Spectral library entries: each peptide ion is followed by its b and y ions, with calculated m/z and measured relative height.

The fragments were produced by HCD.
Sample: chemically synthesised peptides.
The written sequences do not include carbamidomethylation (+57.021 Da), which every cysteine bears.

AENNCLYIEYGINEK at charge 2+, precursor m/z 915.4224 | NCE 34
1128.557   1000 [y(9)+],
390.198   905 [y(3)+],
965.494   831 [y(8)+],
723.367   826 [y(6)+],
852.410   740 [y(7)+],
560.304   717 [y(5)+],
147.113   540 [y(1)+],
201.087   420 [b(2)+],
1241.641   396 [y(10)+],
429.173   308 [b(4)+],
315.130   205 [b(3)+],
1401.672   196 [y(11)+],
589.203   193 [b(5)+],
276.155   141 [y(2)+]

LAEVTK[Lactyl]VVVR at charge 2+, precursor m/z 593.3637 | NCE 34
773.488   1000 [y(6)+],
1001.599   671 [y(8)+],
872.556   553 [y(7)+],
185.128   551 [b(2)+],
314.171   323 [b(3)+],
672.440   311 [y(5)+],
1072.636   309 [y(9)+],
472.324   293 [y(4)+],
175.119   241 [y(1)+],
373.256   167 [y(3)+],
274.187   123 [y(2)+],
387.248   96 [y(6)++],
413.239   32 [b(4)+],
436.782   26 [y(7)++],
336.724   20 [y(5)++],
714.403   11 [b(6)+],
514.287   11 [b(5)+],
501.303   10 [y(8)++],
813.472   8 [b(7)+]

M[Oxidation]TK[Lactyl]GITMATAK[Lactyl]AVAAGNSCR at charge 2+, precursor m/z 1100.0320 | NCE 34
175.119   1000 [y(1)+],
449.206   945 [b(3)+],
506.228   856 [b(4)+],
536.225   801 [y(4)+],
249.090   217 [b(2)+]

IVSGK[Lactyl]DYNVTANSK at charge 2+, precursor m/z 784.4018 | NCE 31
213.160   1000 [b(2)+],
520.273   832 [y(5)+],
1011.474   418 [y(9)+],
419.225   375 [y(4)+],
733.384   353 [y(7)+],
234.145   343 [y(2)+],
348.188   307 [y(3)+],
896.447   304 [y(8)+],
1355.644   193 [y(12)+],
619.341   186 [y(6)+],
300.192   182 [b(3)+],
147.113   133 [y(1)+],
1268.612   83 [y(11)+],
678.326   44 [y(12)++],
557.329   40 [b(5)+],
1211.590   38 [y(10)+],
672.356   35 [b(6)+],
357.213   31 [b(4)+],
1048.531   26 [b(9)+],
835.420   17 [b(7)+],
727.860   15 [y(13)++],
606.299   7 [y(10)++],
634.810   6 [y(11)++],
1220.616   5 [b(11)+],
1454.712   4 [y(13)+],
949.463   2 [b(8)+]

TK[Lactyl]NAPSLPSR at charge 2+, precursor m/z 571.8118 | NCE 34
841.453   1000 [y(8)+],
656.373   887 [y(6)+],
302.171   362 [b(2)+],
727.410   319 [y(7)+],
416.214   237 [b(3)+],
359.204   217 [y(3)+],
175.119   179 [y(1)+],
487.251   109 [b(4)+],
559.320   65 [y(5)+],
472.288   32 [y(4)+],
328.690   29 [y(6)++],
1041.569   20 [y(9)+],
262.151   16 [y(2)+],
280.164   16 [y(5)++],
521.288   12 [y(9)++],
364.208   8 [y(7)++]

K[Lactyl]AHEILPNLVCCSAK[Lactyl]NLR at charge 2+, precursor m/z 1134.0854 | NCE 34
538.262   1000 [b(4)+],
651.346   945 [b(5)+],
409.219   561 [b(3)+],
764.430   507 [b(6)+],
175.119   348 [y(1)+],
1406.688   92 [y(11)+],
760.431   73 [y(6)+],
288.203   71 [y(2)+],
602.362   71 [y(4)+]

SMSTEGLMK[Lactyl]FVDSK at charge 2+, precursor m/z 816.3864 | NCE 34
1096.571   1000 [y(9)+],
595.309   865 [y(5)+],
234.145   774 [y(2)+],
926.465   767 [y(7)+],
795.425   687 [y(6)+],
219.080   686 [b(2)+],
349.172   551 [y(3)+],
1225.613   388 [y(10)+],
1413.693   378 [y(12)+],
448.240   374 [y(4)+],
147.113   328 [y(1)+],
1039.549   275 [y(8)+],
1326.661   271 [y(11)+],
306.112   161 [b(3)+],
613.310   54 [y(10)++]

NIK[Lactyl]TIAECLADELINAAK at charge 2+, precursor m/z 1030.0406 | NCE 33
428.250   1000 [b(3)+],
403.230   699 [y(4)+],
516.314   382 [y(5)+],
944.505   381 [y(9)+],
973.019   381 [y(17)++],
228.134   331 [b(2)+],
758.441   281 [y(7)+],
629.398   275 [y(6)+],
529.298   272 [b(4)+],
873.468   267 [y(8)+],
218.150   204 [y(2)+],
1057.589   202 [y(10)+],
289.187   167 [y(3)+],
147.113   129 [y(1)+],
713.419   66 [b(6)+],
642.382   45 [b(5)+],
842.462   25 [b(7)+]

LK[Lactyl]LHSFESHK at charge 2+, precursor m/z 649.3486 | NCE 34
314.207   1000 [b(2)+],
984.490   837 [y(8)+],
871.406   718 [y(7)+],
734.347   609 [y(6)+],
427.292   276 [b(3)+],
592.807   275 [y(9)++],
147.113   239 [y(1)+],
1014.525   229 [b(8)+],
371.204   217 [y(3)+],
284.172   216 [y(2)+],
436.206   209 [y(7)++],
647.315   203 [y(5)+],
927.493   194 [b(7)+],
564.350   179 [b(4)+],
651.382   128 [b(5)+],
492.749   121 [y(8)++],
500.246   91 [y(4)+],
576.296   70 [b(9)++],
1151.584   59 [b(9)+],
1184.606   47 [y(9)+],
798.451   39 [b(6)+]

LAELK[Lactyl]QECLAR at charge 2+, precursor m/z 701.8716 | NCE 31
185.128   1000 [b(2)+],
314.171   746 [b(3)+],
175.119   389 [y(1)+],
246.156   249 [y(2)+],
427.255   172 [b(4)+],
359.240   99 [y(3)+],
627.371   69 [b(5)+],
1218.615   15 [y(9)+],
755.430   9 [b(6)+],
884.472   4 [b(7)+],
614.816   3 [b(10)++],
522.755   3 [b(8)++],
648.313   2 [y(5)+]

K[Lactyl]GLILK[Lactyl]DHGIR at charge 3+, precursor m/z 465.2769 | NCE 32
455.759   1000 [y(7)++],
597.354   928 [y(10)++],
512.301   730 [y(8)++],
175.119   697 [y(1)+],
371.229   636 [b(3)+],
597.310   613 [y(5)+],
258.145   577 [b(2)+],
797.426   566 [y(6)+],
910.510   566 [y(7)+],
482.283   540 [y(4)+],
568.843   424 [y(9)++],
345.224   360 [y(3)+],
399.217   360 [y(6)++],
484.313   174 [b(4)+],
241.645   133 [y(4)++],
288.203   126 [y(2)+],
912.540   91 [b(7)+],
299.159   86 [y(5)++],
1023.595   78 [y(8)+],
597.397   46 [b(5)+],
553.814   20 [b(9)++],
1106.620   13 [b(9)+],
399.260   10 [b(6)++]

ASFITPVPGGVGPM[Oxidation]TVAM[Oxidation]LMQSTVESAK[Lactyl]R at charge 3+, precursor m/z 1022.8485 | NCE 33
1070.526   1000 [y(19)++],
175.119   587 [y(1)+],
1208.594   488 [y(10)+],
949.495   476 [y(8)+],
533.304   420 [y(4)+],
662.347   342 [y(5)+],
1077.553   329 [y(9)+],
520.277   322 [b(5)+],
761.415   263 [y(6)+],
862.463   205 [y(7)+],
306.145   191 [b(3)+]

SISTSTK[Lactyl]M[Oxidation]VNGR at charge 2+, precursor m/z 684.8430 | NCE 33
1168.563   1000 [y(10)+],
201.123   834 [b(2)+],
980.483   771 [y(8)+],
893.451   552 [y(7)+],
592.287   497 [y(5)+],
346.183   460 [y(3)+],
792.403   438 [y(6)+],
445.252   369 [y(4)+],
1081.531   361 [y(9)+],
175.119   265 [y(1)+],
232.140   257 [y(2)+],
288.155   191 [b(3)+],
447.229   191 [y(7)++],
490.745   146 [y(8)++],
396.705   136 [y(6)++],
541.269   104 [y(9)++],
389.203   56 [b(4)+],
597.787   50 [b(11)++],
584.785   33 [y(10)++],
577.283   26 [b(6)+]